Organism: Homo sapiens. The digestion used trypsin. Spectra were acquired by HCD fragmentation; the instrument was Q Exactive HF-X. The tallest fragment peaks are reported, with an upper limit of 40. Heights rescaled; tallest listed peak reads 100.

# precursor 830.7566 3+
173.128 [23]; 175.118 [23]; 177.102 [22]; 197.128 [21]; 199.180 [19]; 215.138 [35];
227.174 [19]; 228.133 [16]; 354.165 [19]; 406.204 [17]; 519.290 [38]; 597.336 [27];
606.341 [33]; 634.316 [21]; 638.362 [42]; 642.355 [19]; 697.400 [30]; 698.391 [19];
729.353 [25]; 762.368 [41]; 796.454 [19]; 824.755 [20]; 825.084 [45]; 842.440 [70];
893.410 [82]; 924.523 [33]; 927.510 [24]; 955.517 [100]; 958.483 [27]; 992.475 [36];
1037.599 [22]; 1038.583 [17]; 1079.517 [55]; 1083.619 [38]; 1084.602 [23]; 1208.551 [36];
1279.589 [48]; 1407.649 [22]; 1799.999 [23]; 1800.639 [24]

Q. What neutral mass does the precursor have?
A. The neutral mass is 2489.248 Da, from (m/z − 1.00728) × 3.

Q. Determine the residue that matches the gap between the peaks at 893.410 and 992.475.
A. The gap is 99.065, which matches valine (V), residue mass 99.068.

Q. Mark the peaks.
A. 175.118 [y1 +R]; 406.204 [y4 +GSS]; 519.290 [y5 +L]; 634.316 [y6 +D]; 762.368 [y7 +Q]; 893.410 [y8 +M]; 992.475 [y9 +V]; 1079.517 [y10 +S]; 1208.551 [y11 +E]; 1279.589 [y12 +A]; 1407.649 [y13 +Q]; 729.353 [b6]; 842.440 [b7 +L]; 955.517 [b8 +L]; 1083.619 [b9 +K]; 606.341 [b10 2+ +Q]; 597.336 [b10-H2O 2+]; 173.128 [a2]; 824.755 [p-H2O 3+]; 825.084 [p-NH3 3+]; 199.180 [int(LL-CO)]; 227.174 [int(LL)]

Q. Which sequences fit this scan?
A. TVNREELLKQAESVMQDLGSSR - very high, 99%

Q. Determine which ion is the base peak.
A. That's b8 at m/z 955.517, in other words the first 8 residues (TVNREELL), charge 1+.